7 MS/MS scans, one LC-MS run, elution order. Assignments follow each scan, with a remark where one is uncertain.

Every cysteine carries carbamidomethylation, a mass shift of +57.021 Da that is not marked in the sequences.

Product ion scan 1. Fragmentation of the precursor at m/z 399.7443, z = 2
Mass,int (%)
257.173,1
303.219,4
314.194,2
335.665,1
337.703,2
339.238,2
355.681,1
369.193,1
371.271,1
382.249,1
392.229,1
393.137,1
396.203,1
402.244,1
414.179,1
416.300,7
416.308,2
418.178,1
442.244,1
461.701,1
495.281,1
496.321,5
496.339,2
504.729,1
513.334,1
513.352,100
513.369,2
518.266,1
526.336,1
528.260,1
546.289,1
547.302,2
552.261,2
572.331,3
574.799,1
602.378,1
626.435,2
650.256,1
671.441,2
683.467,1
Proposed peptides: {"DGIPLKR": "99%"}
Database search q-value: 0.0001
Assigned peaks: 303.219: y2; 339.238: internal PLK; 416.300: y3; 496.321: y4-NH3; 513.352: y4; 626.435: y5; 683.467: y6

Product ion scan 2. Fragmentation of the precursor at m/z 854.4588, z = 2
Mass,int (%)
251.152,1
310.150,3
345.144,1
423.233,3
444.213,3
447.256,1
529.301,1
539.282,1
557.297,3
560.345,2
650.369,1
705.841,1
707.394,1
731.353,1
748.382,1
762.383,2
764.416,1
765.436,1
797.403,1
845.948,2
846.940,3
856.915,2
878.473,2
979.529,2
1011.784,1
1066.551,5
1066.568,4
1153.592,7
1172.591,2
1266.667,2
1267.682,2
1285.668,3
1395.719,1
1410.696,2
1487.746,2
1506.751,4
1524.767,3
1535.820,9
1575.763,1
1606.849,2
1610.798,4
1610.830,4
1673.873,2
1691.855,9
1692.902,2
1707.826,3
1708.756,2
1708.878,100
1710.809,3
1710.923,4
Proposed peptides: {"TAHIINNANEVSLSPK": "90%"}
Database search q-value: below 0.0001
Assigned peaks: 310.150: b3; 423.233: b4; 650.369: b6; 764.416: b7; 845.948: precursor-NH3(2+); 1172.591: y11; 1267.682: y12-H2O; 1285.668: y12; 1535.820: y14; 1606.849: y15
Probably co-isolated: VSQELSSTNGFLGDKK/2 at m/z 855.44, with 447.256: y4; 731.353: b7; 878.473: y8; 1066.551: y10; 1266.667: y12; 1610.798: y15

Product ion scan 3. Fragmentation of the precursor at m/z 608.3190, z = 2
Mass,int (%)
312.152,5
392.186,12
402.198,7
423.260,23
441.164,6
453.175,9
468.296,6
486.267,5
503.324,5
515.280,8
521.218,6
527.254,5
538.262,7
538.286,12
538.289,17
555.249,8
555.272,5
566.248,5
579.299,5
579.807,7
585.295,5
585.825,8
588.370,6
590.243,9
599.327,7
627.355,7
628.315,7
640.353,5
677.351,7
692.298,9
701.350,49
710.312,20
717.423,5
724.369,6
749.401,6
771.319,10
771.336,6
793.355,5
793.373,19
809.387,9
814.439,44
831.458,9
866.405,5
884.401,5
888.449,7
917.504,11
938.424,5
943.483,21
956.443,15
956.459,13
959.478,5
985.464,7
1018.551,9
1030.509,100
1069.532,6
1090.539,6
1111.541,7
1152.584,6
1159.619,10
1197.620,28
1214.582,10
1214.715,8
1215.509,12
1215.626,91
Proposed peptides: {"GKSELYDYLK": "99%"}
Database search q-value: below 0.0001
Assigned peaks: 402.198: b4; 423.260: y3; 515.280: b5; 538.286: y4; 555.249: internal LYDY; 579.807: y9(2+); 701.350: y5; 793.373: b7; 814.439: y6; 938.424: b8-H2O; 943.483: y7; 956.443: b8; 1030.509: y8; 1069.532: b9; 1215.626: precursor

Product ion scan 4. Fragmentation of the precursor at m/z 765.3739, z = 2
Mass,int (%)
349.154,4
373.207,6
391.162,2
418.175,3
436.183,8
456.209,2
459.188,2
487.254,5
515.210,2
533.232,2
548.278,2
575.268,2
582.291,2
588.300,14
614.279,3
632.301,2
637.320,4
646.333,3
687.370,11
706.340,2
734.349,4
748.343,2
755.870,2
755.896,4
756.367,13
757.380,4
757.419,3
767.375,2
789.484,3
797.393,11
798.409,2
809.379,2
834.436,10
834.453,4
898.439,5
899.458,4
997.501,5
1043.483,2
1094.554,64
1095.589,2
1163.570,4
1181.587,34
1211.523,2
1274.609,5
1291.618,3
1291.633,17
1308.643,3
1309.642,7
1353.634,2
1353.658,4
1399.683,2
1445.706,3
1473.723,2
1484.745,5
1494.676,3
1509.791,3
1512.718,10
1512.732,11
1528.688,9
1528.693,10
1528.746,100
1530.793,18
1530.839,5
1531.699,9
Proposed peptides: {"GYQSPYFVTNPEK": "99%"}
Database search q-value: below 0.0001
Assigned peaks: 349.154: b3; 373.207: y3; 418.175: b4-H2O; 436.183: b4; 487.254: y4; 533.232: b5; 582.291: y10-H2O(2+); 588.300: y5; 687.370: y6; 756.367: precursor-H2O(2+); 834.436: y7; 997.501: y8; 1043.483: b9; 1094.554: y9; 1163.570: y10-H2O; 1181.587: y10; 1291.633: y11-H2O; 1309.642: y11

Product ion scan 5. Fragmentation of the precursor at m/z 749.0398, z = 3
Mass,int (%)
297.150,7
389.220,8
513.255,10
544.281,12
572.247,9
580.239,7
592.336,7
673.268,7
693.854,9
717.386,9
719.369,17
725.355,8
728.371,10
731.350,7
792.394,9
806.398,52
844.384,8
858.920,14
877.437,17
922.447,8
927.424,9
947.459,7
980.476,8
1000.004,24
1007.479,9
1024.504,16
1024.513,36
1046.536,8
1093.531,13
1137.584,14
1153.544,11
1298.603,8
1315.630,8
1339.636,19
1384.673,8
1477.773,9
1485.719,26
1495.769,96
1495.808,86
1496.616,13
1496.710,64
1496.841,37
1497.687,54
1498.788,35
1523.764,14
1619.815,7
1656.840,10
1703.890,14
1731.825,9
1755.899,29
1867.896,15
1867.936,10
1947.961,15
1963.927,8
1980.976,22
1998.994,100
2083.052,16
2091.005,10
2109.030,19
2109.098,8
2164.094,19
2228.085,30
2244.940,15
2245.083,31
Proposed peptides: {"M[+15.9949]VNQTNQLYIFASSDKNQK": "90%"}
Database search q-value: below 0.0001
Assigned peaks: 389.220: y3; 572.247: b5-H2O; 719.369: y6; 806.398: y7; 877.437: y8; 927.424: b8-H2O; 1000.004: y17(2+); 1007.479: y9-NH3; 1024.504: y9; 1137.584: y10; 1523.764: y13-H2O; 1867.936: y16-NH3; 1980.976: y17-H2O; 1998.994: y17; 2245.083: precursor

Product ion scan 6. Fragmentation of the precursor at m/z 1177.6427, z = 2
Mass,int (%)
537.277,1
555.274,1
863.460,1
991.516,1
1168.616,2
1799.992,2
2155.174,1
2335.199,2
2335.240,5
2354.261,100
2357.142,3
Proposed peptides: {"EAGPSIPVTILGLDGAPTAGDKFK": "60%", "none of these": "40%"}
Assigned peaks: 537.277: b6-H2O; 555.274: b6; 863.460: y8; 991.516: y10; 1168.616: precursor-H2O(2+); 1799.992: y18; 2354.261: precursor

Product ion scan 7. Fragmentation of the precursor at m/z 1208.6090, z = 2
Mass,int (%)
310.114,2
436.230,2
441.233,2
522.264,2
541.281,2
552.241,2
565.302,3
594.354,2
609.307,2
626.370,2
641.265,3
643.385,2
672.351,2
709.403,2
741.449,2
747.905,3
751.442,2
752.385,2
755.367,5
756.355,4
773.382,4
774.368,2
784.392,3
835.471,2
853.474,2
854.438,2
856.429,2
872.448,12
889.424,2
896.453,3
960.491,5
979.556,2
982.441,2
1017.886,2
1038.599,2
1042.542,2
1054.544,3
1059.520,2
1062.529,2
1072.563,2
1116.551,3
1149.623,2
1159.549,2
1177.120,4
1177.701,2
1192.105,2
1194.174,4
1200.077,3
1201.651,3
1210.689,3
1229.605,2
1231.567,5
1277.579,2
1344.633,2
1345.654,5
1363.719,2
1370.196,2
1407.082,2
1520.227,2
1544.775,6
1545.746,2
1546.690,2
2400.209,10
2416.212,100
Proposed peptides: {"VSIGNSSQVSLLDNIAM[+15.9949]FTFEK": "90%"}
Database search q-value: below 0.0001
Assigned peaks: 755.367: b8-H2O; 756.355: b8-NH3; 773.382: b8; 854.438: b9-H2O; 872.448: b9; 889.424: y7; 1054.544: b11-H2O; 1072.563: b11; 1116.551: y9; 1200.077: precursor-NH3(2+); 1231.567: y10; 1344.633: y11; 1544.775: y13; 2416.212: precursor

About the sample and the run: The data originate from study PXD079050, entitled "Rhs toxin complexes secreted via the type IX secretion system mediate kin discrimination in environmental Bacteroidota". The sample derives from Chryseobacterium nematophagum. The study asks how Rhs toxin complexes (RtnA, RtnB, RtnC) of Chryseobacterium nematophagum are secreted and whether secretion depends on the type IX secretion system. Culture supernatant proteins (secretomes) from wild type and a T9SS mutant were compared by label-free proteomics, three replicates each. Sample details: material: culture supernatant (secreted proteins); time: overnight culture; extract: TCA precipitation. Peptides were generated by digestion with trypsin. The experiment used timsTOF HT as its mass spectrometer.